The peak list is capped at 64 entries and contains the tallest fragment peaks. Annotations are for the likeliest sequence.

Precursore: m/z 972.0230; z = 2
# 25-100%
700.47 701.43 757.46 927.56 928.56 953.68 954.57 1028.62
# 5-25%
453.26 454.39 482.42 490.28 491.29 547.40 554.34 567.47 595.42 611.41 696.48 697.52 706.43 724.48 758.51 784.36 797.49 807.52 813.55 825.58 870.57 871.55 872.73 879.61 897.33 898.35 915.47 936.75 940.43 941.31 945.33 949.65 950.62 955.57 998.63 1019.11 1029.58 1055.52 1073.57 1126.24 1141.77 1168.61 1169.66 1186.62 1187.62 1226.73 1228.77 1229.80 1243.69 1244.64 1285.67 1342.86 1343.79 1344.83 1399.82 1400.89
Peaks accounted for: [(547.40, "y4"), (757.46, "y6"), (870.57, "y7"), (927.56, "y8"), (1028.62, "y9"), (1141.77, "y10"), (1228.77, "y11"), (1285.67, "y12"), (1342.86, "y13"), (1399.82, "y14"), (700.47, "y14^2+"), (915.47, "b10"), (1073.57, "b12"), (1186.62, "b13"), (784.36, "b9-H2O"), (998.63, "b11-H2O"), (1055.52, "b12-H2O"), (1168.61, "b13-H2O"), (758.51, "y6 isotope"), (871.55, "y7 isotope"), (928.56, "y8 isotope"), (1029.58, "y9 isotope"), (1169.66, "b13-H2O isotope"), (1187.62, "b13 isotope"), (1229.80, "y11 isotope"), (1343.79, "y13 isotope"), (1400.89, "y14 isotope")]
Candidate: LSDDLGGGSLTGLPIIE[Carbamidomethyl]TK
Certainty: 0.65
Other contenders: LSDDLGGGSLTGLPIIETK[Carbamidomethyl] (confidence 0.10)
The site of the modification is ambiguous.
Precursor neutral mass: 1942.031 Da

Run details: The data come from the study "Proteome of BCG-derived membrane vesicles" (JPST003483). In terms of species, the sample is from Mycobacterium tuberculosis variant bovis BCG. Conditions of this sample: strain: BCG; material: membrane vesicles; extract: SDS-PAGE in-gel tryptic digest. Digestion of the proteins employed trypsin. Measured on LTQ Orbitrap Velos Pro. Fragments were measured at unit resolution, so match them within 0.5 m/z.